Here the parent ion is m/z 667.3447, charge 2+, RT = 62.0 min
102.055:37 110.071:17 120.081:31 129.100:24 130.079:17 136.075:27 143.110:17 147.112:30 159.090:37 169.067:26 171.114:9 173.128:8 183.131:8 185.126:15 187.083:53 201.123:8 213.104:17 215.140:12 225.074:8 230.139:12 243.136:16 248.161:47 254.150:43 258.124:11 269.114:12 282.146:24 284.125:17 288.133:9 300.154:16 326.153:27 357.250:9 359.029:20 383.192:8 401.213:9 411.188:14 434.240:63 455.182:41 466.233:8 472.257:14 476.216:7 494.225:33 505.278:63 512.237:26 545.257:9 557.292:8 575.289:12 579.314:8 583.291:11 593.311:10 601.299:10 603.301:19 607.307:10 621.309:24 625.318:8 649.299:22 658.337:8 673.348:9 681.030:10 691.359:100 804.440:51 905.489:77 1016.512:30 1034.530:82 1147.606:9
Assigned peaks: 147.112 = y1+ | 248.161 = y2+ | 434.240 = y3+ | 505.278 = y4+ | 691.359 = y5+ | 804.440 = y6+ | 905.489 = y7+ | 1034.530 = y8+ | 1147.606 = y9+ | 300.154 = b3+ | 673.348 = y5-H2O+ | 1016.512 = y8-H2O+ | 282.146 = b3-H2O+ | 411.188 = b4-H2O+ | 512.237 = b5-H2O+ | 625.318 = b6-H2O+ | 102.055 = a1+ | 658.337 = precursor-H2O++ | 171.114 = internal-GI | 215.140 = internal-TL | 243.136 = internal-IE | 258.124 = internal-WA | 288.133 = internal-WT | 472.257 = internal-TLWA | 159.090 = imm(W)
Plausible peptides: {"EGIETLWAWTK": 0.99}
Modified residues: none; Elemental formula: C63H92N14O18; Monoisotopic mass: 1332.6714 Da; Error: +2.6 ppm; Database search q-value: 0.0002

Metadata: Digestion of the proteins employed trypsin.